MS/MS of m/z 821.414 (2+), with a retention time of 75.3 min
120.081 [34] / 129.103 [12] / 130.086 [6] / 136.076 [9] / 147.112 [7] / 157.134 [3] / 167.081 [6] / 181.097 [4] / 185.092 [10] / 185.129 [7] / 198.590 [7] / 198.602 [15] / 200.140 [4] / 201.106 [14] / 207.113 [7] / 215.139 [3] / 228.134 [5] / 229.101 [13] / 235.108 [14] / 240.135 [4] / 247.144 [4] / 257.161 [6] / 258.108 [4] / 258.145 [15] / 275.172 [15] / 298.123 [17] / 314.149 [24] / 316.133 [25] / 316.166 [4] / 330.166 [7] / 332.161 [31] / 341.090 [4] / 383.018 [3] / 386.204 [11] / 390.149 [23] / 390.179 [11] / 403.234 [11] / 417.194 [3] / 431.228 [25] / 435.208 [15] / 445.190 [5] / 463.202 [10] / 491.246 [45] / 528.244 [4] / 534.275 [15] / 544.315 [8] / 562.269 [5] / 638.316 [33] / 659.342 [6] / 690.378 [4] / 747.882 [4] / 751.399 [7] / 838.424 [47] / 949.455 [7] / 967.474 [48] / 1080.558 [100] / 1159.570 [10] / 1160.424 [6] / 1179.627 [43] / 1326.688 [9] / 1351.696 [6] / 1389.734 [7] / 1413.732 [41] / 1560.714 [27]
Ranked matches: {"MPSFVLESLFSEQK": "99%"}
Calculated mass: 1640.8120 Da
Backbone bonds with an ion: 11 of 13
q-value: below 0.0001
Protein match: 4-alpha-glucanotransferase (malQ, A0AAE6ITW5)
Residues: 453-466
Precursor neutral mass: 1640.813 Da
Order not fixed by the main ion series: M1-P2, S11-E12
Peaks accounted for: 147.112 -> y1, 275.172 -> y2, 491.246 -> y4, 638.316 -> y5, 751.399 -> y6, 838.424 -> y7, 967.474 -> y8, 1080.558 -> y9, 1179.627 -> y10, 1326.688 -> y11, 1413.732 -> y12, 229.101 -> b2, 316.133 -> b3, 463.202 -> b4, 562.269 -> b5, 129.103 -> y1-H2O, 130.086 -> y1-NH3, 257.161 -> y2-H2O, 258.145 -> y2-NH3, 386.204 -> y3-H2O, 949.455 -> y8-H2O, 298.123 -> b3-H2O, 445.190 -> b4-H2O, 201.106 -> a2, 435.208 -> a4, 534.275 -> a5, 167.081 -> PS-H2O internal, 185.092 -> PS internal, 207.113 -> SF-CO internal, 235.108 -> SF internal, 247.144 -> FV internal, 258.108 -> EQ internal, 314.149 -> PSF-H2O internal, 330.166 -> LES internal, 332.161 -> PSF internal, 431.228 -> PSFV internal, 544.315 -> PSFVL internal, 120.081 -> F immonium

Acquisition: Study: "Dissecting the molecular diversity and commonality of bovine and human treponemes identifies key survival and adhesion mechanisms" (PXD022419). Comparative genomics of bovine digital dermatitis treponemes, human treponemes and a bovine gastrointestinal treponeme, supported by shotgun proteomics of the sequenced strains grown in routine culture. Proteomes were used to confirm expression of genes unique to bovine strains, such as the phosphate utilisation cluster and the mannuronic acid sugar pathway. Conditions of this sample: organism: Treponema phagedenis; material: cell pellet. Proteolytic enzyme: trypsin. Tandem mass spectra were obtained on Q Exactive.